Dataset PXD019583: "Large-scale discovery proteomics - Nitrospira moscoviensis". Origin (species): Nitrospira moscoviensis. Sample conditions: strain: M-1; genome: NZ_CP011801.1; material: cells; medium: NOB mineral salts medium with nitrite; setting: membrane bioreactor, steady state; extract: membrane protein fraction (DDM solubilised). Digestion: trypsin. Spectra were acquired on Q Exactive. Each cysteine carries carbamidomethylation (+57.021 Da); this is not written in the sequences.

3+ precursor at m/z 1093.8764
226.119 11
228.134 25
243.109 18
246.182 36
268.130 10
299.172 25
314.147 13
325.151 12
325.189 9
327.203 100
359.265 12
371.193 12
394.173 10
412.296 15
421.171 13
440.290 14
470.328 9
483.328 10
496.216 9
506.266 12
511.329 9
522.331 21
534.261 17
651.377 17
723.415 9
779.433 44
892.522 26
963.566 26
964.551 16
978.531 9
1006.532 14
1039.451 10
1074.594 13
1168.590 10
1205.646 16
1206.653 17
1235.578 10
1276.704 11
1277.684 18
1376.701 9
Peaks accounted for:
228.134,int NL
243.109,int NQ
246.182,y2
299.172,int NLA
314.147,int ANQ
327.203,b3
359.265,y3
371.193,int PSSV
412.296,a4
421.171,int GAEY
440.290,b4
483.328,a5
511.329,b5
522.331,y4
651.377,y5
779.433,y7
892.522,y8
963.566,y9
1006.532,b10
1074.594,y10-NH3
1205.646,y11
1206.653,y11 13C
1276.704,y12
1376.701,b14
Best match: LVNLATAEGHPSSVMDM[Oxidation]SFANQALGAEYIVK
Posterior probability: 50%
Alternative assignments: LVNLATAEGHPSSVM[Oxidation]DMSFANQALGAEYIVK [40%]
Observed mass: 3278.607 Da